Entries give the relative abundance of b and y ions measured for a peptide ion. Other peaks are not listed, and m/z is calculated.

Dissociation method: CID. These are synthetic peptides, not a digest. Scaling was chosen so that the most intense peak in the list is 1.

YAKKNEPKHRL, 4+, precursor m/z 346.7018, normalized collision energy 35
132.102[0.01] y1
185.124[0.01] y4(3+)
202.452[0.01] b5(3+)
213.135[0.31] y3(2+)
235.108[0.08] b2
246.152[0.03] b4(2+)
277.182[0.03] y4(2+)
288.203[0.05] y2
303.174[0.34] b5(2+)
320.515[0.17] b8(3+)
325.708[1.00] y5(2+)
341.202[0.01] y8(3+)
363.203[0.01] b3
367.695[0.25] b6(2+)
383.900[0.16] y9(3+)
390.230[0.02] y6(2+)
407.579[0.97] y10(3+)
416.222[0.01] b7(2+)
418.235[0.03] b10(3+)
425.262[0.20] y3
447.251[0.08] y7(2+)
480.269[0.21] b8(2+)
491.298[0.01] b4
511.299[0.08] y8(2+)
548.799[0.01] b9(2+)
553.357[0.03] y4
575.346[0.01] y9(2+)
650.410[0.01] y5
734.383[0.01] b6

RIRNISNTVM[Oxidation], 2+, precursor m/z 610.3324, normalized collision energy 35
265.122[0.03] y2
270.192[0.03] b2
327.214[0.01] b5(2+)
366.169[0.02] y3
370.730[0.02] b6(2+)
426.294[0.07] b3
427.751[0.12] b7(2+)
475.740[0.01] y8(2+)
478.275[0.38] b8(2+)
480.212[0.03] y4
527.809[1.00] b9(2+)
532.282[0.01] y9(2+)
540.336[0.04] b4
567.244[0.03] y5
653.421[0.03] b5
680.328[0.02] y6
740.453[0.01] b6
794.371[0.02] y7
854.495[0.01] b7
950.472[0.02] y8
955.543[0.01] b8
1054.612[0.04] b9
1063.556[0.03] y9

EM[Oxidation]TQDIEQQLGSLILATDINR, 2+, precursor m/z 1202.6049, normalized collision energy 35
378.133[0.01] b3
402.246[0.08] y3
506.192[0.01] b4
517.273[0.16] y4
618.321[0.29] y5
621.218[0.01] b5
643.377[0.01] y12(2+)
689.358[0.53] y6
707.407[0.01] y13(2+)
734.303[0.03] b6
771.436[0.01] y14(2+)
802.442[1.00] y7
863.345[0.04] b7
892.499[0.01] y16(2+)
915.526[0.43] y8
950.013[0.01] y17(2+)
991.404[0.05] b8
1014.042[0.02] y18(2+)
1028.610[0.18] y9
1064.566[0.02] y19(2+)
1115.642[0.19] y10
1119.462[0.07] b9
1138.084[0.01] y20(2+)
1172.663[0.63] y11
1232.546[0.09] b10
1285.747[0.27] y12
1289.568[0.04] b11
1376.600[0.05] b12
1413.806[0.18] y13
1489.684[0.08] b13
1541.865[0.18] y14
1602.768[0.27] b14
1670.907[0.22] y15
1715.852[0.18] b15
1783.991[0.05] y16
1786.889[0.11] b16
1887.937[0.04] b17
1899.018[0.05] y17

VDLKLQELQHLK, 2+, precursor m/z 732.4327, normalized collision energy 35
215.103[0.01] b2
260.197[0.02] y2
328.187[0.02] b3
349.216[0.01] b6(2+)
384.224[0.01] y6(2+)
397.256[0.05] y3
448.253[0.01] y7(2+)
456.282[0.04] b4
470.279[0.01] b8(2+)
504.795[0.02] y8(2+)
525.314[0.05] y4
534.308[0.01] b9(2+)
568.843[0.20] y9(2+)
569.366[0.20] b5
602.838[0.11] b10(2+)
625.385[1.00] y10(2+)
638.398[0.08] y5
659.380[0.16] b11(2+)
682.898[0.03] y11(2+)
697.424[0.06] b6
767.441[0.12] y6
826.467[0.04] b7
895.500[0.18] y7
939.551[0.05] b8
1008.584[0.32] y8
1067.609[0.07] b9
1136.679[0.03] y9
1204.668[0.06] b10
1249.763[0.01] y10
1317.753[0.03] b11

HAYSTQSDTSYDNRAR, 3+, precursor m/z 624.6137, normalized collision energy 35
175.119[0.01] y1
201.632[0.01] y3(2+)
209.103[0.07] b2
230.103[0.01] b4(2+)
246.156[0.01] y2
258.654[0.05] y4(2+)
316.167[0.01] y5(2+)
372.167[0.01] b3
388.172[0.01] b7(2+)
397.699[0.01] y6(2+)
402.257[0.01] y3
441.215[0.01] y7(2+)
445.686[0.01] b8(2+)
459.199[0.01] b4
491.739[0.20] y8(2+)
496.209[0.01] b9(2+)
516.300[0.04] y4
539.725[0.01] b10(2+)
549.252[0.01] y9(2+)
560.246[0.01] b5
592.768[0.05] y10(2+)
631.327[0.01] y5
656.797[0.01] y11(2+)
678.771[0.01] b12(2+)
688.305[0.01] b6
707.321[0.05] y12(2+)
750.837[0.23] y13(2+)
775.337[0.01] b7
794.390[0.01] y6
813.843[0.01] b14(2+)
832.369[1.00] y14(2+)
867.888[0.43] y15(2+)
881.422[0.01] y7
890.364[0.05] b8
982.470[0.02] y8
991.412[0.01] b9
1078.444[0.01] b10
1097.497[0.01] y9
1184.529[0.01] y10
1241.507[0.01] b11
1312.588[0.01] y11
1356.534[0.02] b12

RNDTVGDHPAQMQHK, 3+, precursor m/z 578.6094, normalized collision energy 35
244.117[0.01] b4(2+)
271.151[0.01] b2
272.139[0.02] y4(2+)
284.172[0.07] y2
322.162[0.01] b6(2+)
336.168[0.01] y5(2+)
371.687[0.01] y6(2+)
379.675[0.01] b7(2+)
386.178[0.21] b3
412.230[0.14] y3
420.213[0.95] y7(2+)
448.204[0.57] b8(2+)
487.226[0.05] b4
488.743[0.47] y8(2+)
496.731[0.11] b9(2+)
532.249[0.15] b10(2+)
543.271[0.16] y4
546.256[0.16] y9(2+)
574.767[0.01] y10(2+)
586.294[0.07] b5
596.279[0.22] b11(2+)
624.301[0.02] y11(2+)
643.316[0.08] b6
661.799[0.15] b12(2+)
671.329[0.14] y5
674.825[0.12] y12(2+)
725.828[1.00] b13(2+)
732.338[0.03] y13(2+)
742.366[0.19] y6
758.343[0.98] b7
789.360[0.06] y14(2+)
794.358[0.72] b14(2+)
839.419[0.90] y7
895.402[0.69] b8
976.478[0.01] y8
992.454[0.01] b9
1063.492[0.02] b10
1091.505[0.01] y9
1148.527[0.01] y10
1191.550[0.01] b11
1322.591[0.01] b12
1450.649[0.01] b13